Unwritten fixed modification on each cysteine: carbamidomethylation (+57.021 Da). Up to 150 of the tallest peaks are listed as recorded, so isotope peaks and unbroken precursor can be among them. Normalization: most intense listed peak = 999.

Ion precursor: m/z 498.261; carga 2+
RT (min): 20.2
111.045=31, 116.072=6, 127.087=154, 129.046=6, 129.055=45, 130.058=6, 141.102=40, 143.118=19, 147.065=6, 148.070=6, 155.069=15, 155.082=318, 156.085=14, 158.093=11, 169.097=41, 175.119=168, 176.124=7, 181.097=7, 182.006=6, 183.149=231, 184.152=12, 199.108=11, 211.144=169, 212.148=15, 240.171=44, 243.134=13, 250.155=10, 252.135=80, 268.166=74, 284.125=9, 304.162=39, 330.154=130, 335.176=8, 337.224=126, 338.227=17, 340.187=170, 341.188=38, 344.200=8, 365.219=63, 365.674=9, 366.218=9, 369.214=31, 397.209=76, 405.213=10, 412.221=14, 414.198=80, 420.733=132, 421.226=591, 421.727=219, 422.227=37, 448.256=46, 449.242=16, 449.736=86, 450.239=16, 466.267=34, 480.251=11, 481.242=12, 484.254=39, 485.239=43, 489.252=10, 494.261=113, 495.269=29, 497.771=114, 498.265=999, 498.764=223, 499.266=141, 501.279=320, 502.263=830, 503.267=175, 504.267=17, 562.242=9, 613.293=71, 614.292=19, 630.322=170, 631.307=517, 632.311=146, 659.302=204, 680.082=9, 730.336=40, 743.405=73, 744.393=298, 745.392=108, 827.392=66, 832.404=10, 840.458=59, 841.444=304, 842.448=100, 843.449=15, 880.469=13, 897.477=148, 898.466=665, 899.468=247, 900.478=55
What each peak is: 175.119 is y1 +R, 304.162 is y2 +Q[Deamidated], 405.213 is y3 +T, 502.263 is y4 +P, 631.307 is y5 +E, 744.393 is y6 +L, 841.444 is y7 +P, 421.226 is y7++, 898.466 is y8 +G, 449.736 is y8++, 155.082 is b2 +PG, 252.135 is b3 +P, 365.219 is b4 +L, 494.261 is b5 +E, 158.093 is y1-NH3, 484.254 is y4-H2O, 485.239 is y4-NH3, 613.293 is y5-H2O, 412.221 is y7-H2O++, 127.087 is a2, 337.224 is a4, 466.267 is a5, 489.252 is precursor-H2O++, 498.265 is precursor++, 181.097 is internal PT-H2O, 183.149 is internal PL-CO, 199.108 is internal PT, 211.144 is internal PL, 243.134 is internal LE, 268.166 is internal GPL, 340.187 is internal PLE, 397.209 is internal GPLE, 156.085 is b2 isotope, 176.124 is y1 isotope, 184.152 is internal PL-CO isotope, 212.148 is internal PL isotope, 338.227 is a4 isotope, 341.188 is internal PLE isotope, 366.218 is b4 isotope, 421.727 is y7++ isotope, 422.227 is y7++ 2nd isotope, 450.239 is y8++ isotope, 495.269 is b5 isotope, 498.764 is precursor++ isotope, 499.266 is precursor++ 2nd isotope, 503.267 is y4 isotope, 504.267 is y4 2nd isotope, 614.292 is y5-H2O isotope, 632.311 is y5 isotope, 745.392 is y6 isotope, 842.448 is y7 isotope, 843.449 is y7 2nd isotope, 899.468 is y8 isotope, 900.478 is y8 2nd isotope
Peptide call: PGPLEPTQ[Deamidated]R [0.99]
Modifications: deamidation on Q8
Elemental formula: C43H70N12O15
Theoretical neutral mass: 994.5084 Da
Explained intensity: 80%
Protein match: Interferon regulatory factor 9 (IRF9, Q00978)
Protein positions: 262-270
Taxon: Homo sapiens
Precursor neutral mass: 994.507 Da
Residues the ladder does not order: none

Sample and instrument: organism=Homo sapiens. The proteins were cleaved with trypsin. Fragmentation: HCD.